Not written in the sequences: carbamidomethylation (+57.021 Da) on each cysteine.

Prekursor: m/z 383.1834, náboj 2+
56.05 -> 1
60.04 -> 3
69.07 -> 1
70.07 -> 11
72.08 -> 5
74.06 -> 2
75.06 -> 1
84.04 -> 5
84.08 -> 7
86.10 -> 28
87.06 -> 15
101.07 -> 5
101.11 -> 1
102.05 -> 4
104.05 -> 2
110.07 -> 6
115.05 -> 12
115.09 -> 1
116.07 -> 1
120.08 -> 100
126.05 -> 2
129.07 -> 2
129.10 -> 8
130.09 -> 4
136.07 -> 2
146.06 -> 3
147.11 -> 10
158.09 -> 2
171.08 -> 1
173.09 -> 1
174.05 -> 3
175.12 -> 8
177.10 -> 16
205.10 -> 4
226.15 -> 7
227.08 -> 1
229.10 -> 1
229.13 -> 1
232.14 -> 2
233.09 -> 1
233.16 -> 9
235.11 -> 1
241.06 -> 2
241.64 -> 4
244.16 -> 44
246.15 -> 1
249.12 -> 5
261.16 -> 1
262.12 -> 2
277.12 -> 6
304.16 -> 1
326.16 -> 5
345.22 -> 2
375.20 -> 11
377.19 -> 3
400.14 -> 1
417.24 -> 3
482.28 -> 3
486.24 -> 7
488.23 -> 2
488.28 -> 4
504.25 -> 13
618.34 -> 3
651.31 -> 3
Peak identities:
y1 +K 147.11
y2 +P 244.16
y3 +M 375.20
y4 +E 504.25
y5 +F 651.31
y5++ 326.16
b2 +GG 115.05
b3 +F 262.12
y1-H2O 129.10
y1-NH3 130.09
y2-H2O 226.15
y4-H2O 486.24
a2 87.06
int GF-CO 177.10
int GF 205.10
int MP 229.10
int FE-CO 249.12
int FE 277.12
imm. P 70.07
imm. E-H2O 84.04
imm. K-NH3 84.08
imm. K 101.11
imm. E 102.05
imm. M 104.05
imm. F 120.08
Proposed sequence: GGFEMPK
Est. probability: 0.99
Modifications: none
Formula: C34H52N8O10S
Calculated monoisotopic mass: 764.3527 Da
Error: -0.6 ppm
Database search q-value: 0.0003
Protein match: AHNAK nucleoprotein (AHNAK, A0A671VWS5)
Organism: Sparus aurata
Precursor neutral mass: 764.352 Da
Residues whose order the peaks leave open: none

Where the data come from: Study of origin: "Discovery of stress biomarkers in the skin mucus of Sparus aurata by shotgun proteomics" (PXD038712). The biological material was derived from Sparus aurata. The sample: material: skin mucus; treatment: repeated net-handling. Protease used: trypsin. For these measurements the instrument was Q Exactive.